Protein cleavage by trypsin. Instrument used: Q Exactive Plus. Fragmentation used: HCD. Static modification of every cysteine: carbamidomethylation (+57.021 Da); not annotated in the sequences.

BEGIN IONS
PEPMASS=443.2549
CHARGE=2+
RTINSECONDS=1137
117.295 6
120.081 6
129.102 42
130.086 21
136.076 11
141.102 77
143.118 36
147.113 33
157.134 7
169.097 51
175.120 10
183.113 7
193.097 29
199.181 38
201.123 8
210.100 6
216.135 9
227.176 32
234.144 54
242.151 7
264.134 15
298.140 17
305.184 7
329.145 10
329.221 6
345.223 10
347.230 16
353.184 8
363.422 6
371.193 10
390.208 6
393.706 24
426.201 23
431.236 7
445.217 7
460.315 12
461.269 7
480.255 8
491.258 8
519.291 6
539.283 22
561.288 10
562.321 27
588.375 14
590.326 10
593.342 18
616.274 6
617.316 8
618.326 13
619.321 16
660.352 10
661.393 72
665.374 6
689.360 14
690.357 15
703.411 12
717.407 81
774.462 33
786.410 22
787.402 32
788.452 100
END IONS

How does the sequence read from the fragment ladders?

The 2+ precursor ion, m/z 443.2549, has neutral mass 884.495 Da.

The y ions, taken from the C-terminus, build up from water plus a proton (19.018):
y1 147.113: +128.095 = K
y2 234.144: +87.031 = S
y3 347.230: +113.086 = L/I
y4 460.315: +113.085 = L/I
y5 588.375: +128.060 = Q
y6 717.407: +129.032 = E
y7 788.452: +71.045 = A
Gap from the last y ion to MH+: 97.05 = P

b series, N-terminal end first, starting from the mass of a proton (1.007):
b2 169.097: +168.090 = maybe A + P; order not shown
b3 298.140: +129.043 = E
b4 426.201: +128.061 = Q
b5 539.283: +113.082 = L/I
Taking water and the last b ion from MH+ leaves 328.21 = a gap of unknown composition

For the matched peptide, PAEQLLSK, the calculated mass is 884.497 Da. The steps do not tell L from I, so the letters chosen there are not shown by the ladders.

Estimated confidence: confident
Fragment annotation: 129.10 [y1-H2O], 130.09 [y1-NH3], 141.10 [a2], 147.11 [y1], 169.10 [b2], 183.11 [internal-LS-H2O], 199.18 [internal-LL-CO], 201.12 [internal-LS], 216.14 [y2-H2O], 227.18 [internal-LL], 234.14 [y2], 242.15 [internal-QL], 298.14 [b3], 329.15 [internal-AEQ], 329.22 [y3-H2O], 347.23 [y3], 353.18 [internal-EQL-H2O], 371.19 [internal-EQL], 426.20 [b4], 460.32 [y4], 539.28 [b5], 588.38 [y5], 717.41 [y6], 788.45 [y7]